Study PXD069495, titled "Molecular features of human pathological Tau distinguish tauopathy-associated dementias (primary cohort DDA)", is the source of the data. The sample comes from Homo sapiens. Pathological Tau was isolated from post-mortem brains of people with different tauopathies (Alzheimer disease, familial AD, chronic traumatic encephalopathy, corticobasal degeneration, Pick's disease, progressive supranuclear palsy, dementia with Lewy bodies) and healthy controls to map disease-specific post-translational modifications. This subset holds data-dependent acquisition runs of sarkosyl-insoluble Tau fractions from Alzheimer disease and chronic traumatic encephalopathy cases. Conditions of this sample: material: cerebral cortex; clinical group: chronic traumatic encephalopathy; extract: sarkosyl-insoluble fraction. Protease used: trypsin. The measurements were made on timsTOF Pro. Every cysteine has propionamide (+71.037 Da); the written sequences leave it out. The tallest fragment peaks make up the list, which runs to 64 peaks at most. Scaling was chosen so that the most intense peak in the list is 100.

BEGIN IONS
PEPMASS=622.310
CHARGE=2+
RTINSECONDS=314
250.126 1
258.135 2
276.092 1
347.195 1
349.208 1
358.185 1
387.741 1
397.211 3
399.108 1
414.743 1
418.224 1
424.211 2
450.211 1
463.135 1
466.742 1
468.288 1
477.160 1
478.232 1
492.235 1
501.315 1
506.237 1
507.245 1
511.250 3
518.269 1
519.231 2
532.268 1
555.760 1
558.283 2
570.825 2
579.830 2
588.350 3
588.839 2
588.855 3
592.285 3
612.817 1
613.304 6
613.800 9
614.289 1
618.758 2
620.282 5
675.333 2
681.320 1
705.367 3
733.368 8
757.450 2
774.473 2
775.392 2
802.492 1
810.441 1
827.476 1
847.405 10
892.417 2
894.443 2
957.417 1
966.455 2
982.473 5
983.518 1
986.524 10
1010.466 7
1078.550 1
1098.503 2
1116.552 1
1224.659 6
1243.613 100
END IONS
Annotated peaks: {"397.211": "y3 +YSK", "511.250": "y4 +N", "450.211": "y7^2+ +CTI", "519.231": "b4", "620.282": "b5 +T", "733.368": "b6 +I", "847.405": "b7 +N", "424.211": "b7^2+", "1010.466": "b8 +Y", "982.473": "y8-18", "492.235": "y8-17^2+", "358.185": "b6-18^2+", "592.285": "a5", "705.367": "a6", "613.304": "prec-18^2+", "613.800": "prec-17^2+", "1243.613": "prec", "478.232": "int. INYS"}
Peptide: RSTCTINYSK (99%)
PTMs: only the fixed ones
Molecular formula: C51H86N16O18S
Matched intensity: 68%
Bond coverage: 6 of 9
Species: Homo sapiens
Observed mass: 1242.605 Da
Stretches of unproven order: R1-T3, S9-K10